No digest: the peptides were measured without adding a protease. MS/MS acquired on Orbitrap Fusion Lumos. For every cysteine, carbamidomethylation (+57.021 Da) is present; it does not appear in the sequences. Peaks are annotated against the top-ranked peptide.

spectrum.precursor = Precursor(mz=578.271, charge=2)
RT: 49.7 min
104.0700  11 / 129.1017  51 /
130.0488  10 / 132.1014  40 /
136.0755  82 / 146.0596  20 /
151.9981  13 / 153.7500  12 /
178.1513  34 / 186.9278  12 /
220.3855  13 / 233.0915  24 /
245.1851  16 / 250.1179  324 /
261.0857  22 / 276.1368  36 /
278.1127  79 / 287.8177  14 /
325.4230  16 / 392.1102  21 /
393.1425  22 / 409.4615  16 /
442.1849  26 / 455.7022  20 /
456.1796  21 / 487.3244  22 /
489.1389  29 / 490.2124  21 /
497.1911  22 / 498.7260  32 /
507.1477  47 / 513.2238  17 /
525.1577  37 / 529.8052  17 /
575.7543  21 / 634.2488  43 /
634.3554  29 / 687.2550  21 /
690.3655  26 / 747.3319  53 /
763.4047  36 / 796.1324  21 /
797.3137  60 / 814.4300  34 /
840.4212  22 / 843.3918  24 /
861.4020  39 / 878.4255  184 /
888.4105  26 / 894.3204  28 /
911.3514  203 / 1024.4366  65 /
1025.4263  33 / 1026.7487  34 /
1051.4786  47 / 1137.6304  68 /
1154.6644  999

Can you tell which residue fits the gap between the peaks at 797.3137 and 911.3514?
A residue mass of 114.0429, that of asparagine (N), matches the observed gap of 114.0377.

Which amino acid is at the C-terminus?
L/I (leucine or isoleucine).

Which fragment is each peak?
132.10 -> y1, 136.08 -> imm Y, 245.19 -> y2, 250.12 -> a2, 261.09 -> b2-NH3, 278.11 -> b2, 392.11 -> int DEM[+15.9949], 393.14 -> b3, 456.18 -> b7++, 487.32 -> y4, 634.36 -> y5, 763.40 -> y6, 797.31 -> b6, 814.43 -> y7-CH4SO, 861.40 -> y7-NH3, 878.43 -> y7, 894.32 -> b7-NH3, 911.35 -> b7, 1024.44 -> b8

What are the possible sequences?
NYDEM[+15.9949]KNLL, 0.99

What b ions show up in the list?
b2, b3, b6, b7 and b8.

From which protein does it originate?
AF4/FMR2 family member 2 (AFF2, P51816), residues 77 to 85.

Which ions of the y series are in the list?
y1, y2, y4, y5, y6 and y7.

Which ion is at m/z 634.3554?
m/z 634.3554 is assigned as y5, that is, the last 5 residues (MKNLL), charge 1+.